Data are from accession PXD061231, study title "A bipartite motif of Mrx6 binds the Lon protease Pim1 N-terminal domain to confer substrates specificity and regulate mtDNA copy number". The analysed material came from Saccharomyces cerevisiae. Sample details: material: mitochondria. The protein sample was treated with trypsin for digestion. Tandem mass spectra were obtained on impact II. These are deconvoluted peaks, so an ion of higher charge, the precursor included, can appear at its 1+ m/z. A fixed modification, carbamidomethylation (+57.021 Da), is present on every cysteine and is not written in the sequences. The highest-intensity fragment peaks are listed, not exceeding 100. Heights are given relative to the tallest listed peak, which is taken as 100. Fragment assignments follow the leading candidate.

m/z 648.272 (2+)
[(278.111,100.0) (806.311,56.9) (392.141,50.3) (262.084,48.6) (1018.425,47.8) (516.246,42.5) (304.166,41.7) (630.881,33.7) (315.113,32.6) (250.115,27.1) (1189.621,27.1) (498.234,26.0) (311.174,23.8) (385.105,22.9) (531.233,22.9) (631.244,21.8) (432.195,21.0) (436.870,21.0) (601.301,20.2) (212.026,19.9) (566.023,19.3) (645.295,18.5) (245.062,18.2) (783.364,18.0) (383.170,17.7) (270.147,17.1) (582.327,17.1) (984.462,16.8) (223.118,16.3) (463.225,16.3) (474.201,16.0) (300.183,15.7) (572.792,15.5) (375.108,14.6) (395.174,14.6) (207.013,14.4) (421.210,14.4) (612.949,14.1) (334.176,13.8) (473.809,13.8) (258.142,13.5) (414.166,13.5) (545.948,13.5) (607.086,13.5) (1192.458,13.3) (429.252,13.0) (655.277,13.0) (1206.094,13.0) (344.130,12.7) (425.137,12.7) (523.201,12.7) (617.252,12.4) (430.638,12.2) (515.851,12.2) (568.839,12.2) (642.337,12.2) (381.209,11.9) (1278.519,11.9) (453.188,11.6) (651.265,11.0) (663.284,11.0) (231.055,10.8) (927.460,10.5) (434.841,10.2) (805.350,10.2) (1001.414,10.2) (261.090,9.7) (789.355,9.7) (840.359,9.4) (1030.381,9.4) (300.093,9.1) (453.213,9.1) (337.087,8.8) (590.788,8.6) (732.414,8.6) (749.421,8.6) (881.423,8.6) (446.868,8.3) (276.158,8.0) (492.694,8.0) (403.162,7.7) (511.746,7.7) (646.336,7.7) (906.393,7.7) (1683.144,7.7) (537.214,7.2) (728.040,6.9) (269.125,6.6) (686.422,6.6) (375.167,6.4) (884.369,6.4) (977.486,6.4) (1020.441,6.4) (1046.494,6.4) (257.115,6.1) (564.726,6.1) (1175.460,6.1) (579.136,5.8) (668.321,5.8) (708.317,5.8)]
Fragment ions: y2+ +ER 304.166, y4+ +PD 516.246, y5+ +E 645.295, y6++ +C 403.162, y8+ +NV 1018.425, b2+ +NY 278.111, b5+ +NVC 651.265, y4-H2O+ 498.234, y8-NH3+ 1001.414, b2-NH3+ 261.090, b4-NH3+ 474.201, a2+ 250.115, internal-YNVC 537.214
Best hit: NYNVCEPDER (0.99)
PTMs: only the fixed ones
Elemental formula: C52H78N16O21S
Theoretical neutral mass: 1294.5248 Da
Explained intensity: 23%
Cleavages seen: 5 of 9
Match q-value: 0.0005
From protein: Adenylyltransferase and sulfurtransferase UBA4 (UBA4, P38820)
Position in protein: 315-324
Observed mass: 1294.529 Da